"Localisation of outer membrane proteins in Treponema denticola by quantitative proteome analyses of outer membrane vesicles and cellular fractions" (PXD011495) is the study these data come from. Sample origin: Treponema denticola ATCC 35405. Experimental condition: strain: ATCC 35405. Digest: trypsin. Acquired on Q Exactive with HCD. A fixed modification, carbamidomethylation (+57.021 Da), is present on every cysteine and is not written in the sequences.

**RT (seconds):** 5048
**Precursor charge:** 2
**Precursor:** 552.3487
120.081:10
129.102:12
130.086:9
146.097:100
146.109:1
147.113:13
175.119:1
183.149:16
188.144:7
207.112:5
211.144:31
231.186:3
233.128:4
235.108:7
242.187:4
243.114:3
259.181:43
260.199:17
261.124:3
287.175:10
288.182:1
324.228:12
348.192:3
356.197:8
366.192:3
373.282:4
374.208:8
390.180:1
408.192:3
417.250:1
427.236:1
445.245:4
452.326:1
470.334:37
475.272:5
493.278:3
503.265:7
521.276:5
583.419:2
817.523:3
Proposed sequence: [Delta:H(2)C(2)]-IFSFIPLLK
P(correct): 90%
Other possibilities: nothing close
PTMs: an acetaldehyde adduct on the N-terminus
Monoisotopic mass: 1102.6791 Da
Precursor error: +3.4 ppm
Backbone bonds with an ion: 7 of 8
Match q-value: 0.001
Source protein: ABC transporter, ATP-binding protein, HlyB family (TDE_0185, Q73RA6)
Protein positions: 217-225
Taxon: Treponema denticola
Measured neutral mass: 1102.683 Da
Stretches of unproven order: I1-F2
Fragment ions: 120.081 = Imm-F; 129.102 = y1-H2O; 130.086 = y1-NH3; 147.113 = y1; 183.149 = int. IP-CO; 207.112 = int. FS-CO; 211.144 = int. IP; 235.108 = int. FS; 242.187 = y2-H2O; 259.181 = a2; 260.199 = y2; 287.175 = b2; 324.228 = int. IPL; 348.192 = int. SFI; 356.197 = b3-H2O; 373.282 = y3; 374.208 = b3; 445.245 = int. SFIP; 452.326 = y4-H2O; 470.334 = y4; 493.278 = a4; 503.265 = b4-H2O; 521.276 = b4; 583.419 = y5; 817.523 = y7